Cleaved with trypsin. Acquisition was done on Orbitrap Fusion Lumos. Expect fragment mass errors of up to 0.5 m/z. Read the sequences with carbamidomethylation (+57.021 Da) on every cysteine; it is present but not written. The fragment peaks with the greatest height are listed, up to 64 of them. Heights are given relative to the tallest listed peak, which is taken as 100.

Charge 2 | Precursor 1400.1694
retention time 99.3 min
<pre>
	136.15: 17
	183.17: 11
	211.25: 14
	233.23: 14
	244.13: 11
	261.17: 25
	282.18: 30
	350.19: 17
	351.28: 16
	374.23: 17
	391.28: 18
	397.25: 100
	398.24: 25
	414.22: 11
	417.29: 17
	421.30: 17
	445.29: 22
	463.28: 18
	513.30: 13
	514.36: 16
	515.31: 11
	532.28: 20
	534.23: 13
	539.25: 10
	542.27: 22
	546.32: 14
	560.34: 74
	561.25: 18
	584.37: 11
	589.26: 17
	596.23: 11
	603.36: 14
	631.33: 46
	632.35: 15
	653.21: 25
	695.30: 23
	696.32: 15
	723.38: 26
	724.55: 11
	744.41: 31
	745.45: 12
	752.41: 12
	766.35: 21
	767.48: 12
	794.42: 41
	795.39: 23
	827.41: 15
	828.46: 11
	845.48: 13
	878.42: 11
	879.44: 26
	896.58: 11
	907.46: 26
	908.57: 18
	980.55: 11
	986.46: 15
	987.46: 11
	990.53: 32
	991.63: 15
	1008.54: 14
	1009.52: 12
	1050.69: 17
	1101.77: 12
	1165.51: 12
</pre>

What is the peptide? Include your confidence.
1) YPLADYALTPDMAIVDANLVM(+15.99)DM(+15.99)PK | 99%

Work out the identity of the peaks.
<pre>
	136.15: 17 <?>
	183.17: 11 <?>
	211.25: 14 <?>
	233.23: 14 <a2+>
	244.13: 11 <y2+>
	261.17: 25 <b2+>
	282.18: 30 <?>
	350.19: 17 <?>
	351.28: 16 <?>
	374.23: 17 <b3+>
	391.28: 18 <y3+>
	397.25: 100 <?>
	398.24: 25 <?>
	414.22: 11 <?>
	417.29: 17 <a4+>
	421.30: 17 <?>
	445.29: 22 <b4+>
	463.28: 18 <?>
	513.30: 13 <?>
	514.36: 16 <?>
	515.31: 11 <?>
	532.28: 20 <a5+>
	534.23: 13 <?>
	539.25: 10 <?>
	542.27: 22 <b5-H2O+>
	546.32: 14 <?>
	560.34: 74 <b5+>
	561.25: 18 <b5+ isotope>
	584.37: 11 <?>
	589.26: 17 <?>
	596.23: 11 <?>
	603.36: 14 <?>
	631.33: 46 <?>
	632.35: 15 <?>
	653.21: 25 <y5+>
	695.30: 23 <a6+>
	696.32: 15 <?>
	723.38: 26 <b6+>
	724.55: 11 <b6+ isotope>
	744.41: 31 <?>
	745.45: 12 <?>
	752.41: 12 <y6+>
	766.35: 21 <a7+>
	767.48: 12 <?>
	794.42: 41 <b7+>
	795.39: 23 <b7+ isotope>
	827.41: 15 <?>
	828.46: 11 <?>
	845.48: 13 <?>
	878.42: 11 <?>
	879.44: 26 <a8+>
	896.58: 11 <y16++>
	907.46: 26 <b8+>
	908.57: 18 <b8+ isotope>
	980.55: 11 <a9+>
	986.46: 15 <?>
	987.46: 11 <?>
	990.53: 32 <b9-H2O+>
	991.63: 15 <b9-H2O+ isotope>
	1008.54: 14 <b9+>
	1009.52: 12 <b9+ isotope>
	1050.69: 17 <?>
	1101.77: 12 <?>
	1165.51: 12 <y10+>
</pre>

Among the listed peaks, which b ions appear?
b2, b3, b4, b5, b6, b7, b8 and b9.

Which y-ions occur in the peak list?
y2, y3, y5, y6, y10 and y16.

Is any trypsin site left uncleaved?
The peptide contains none.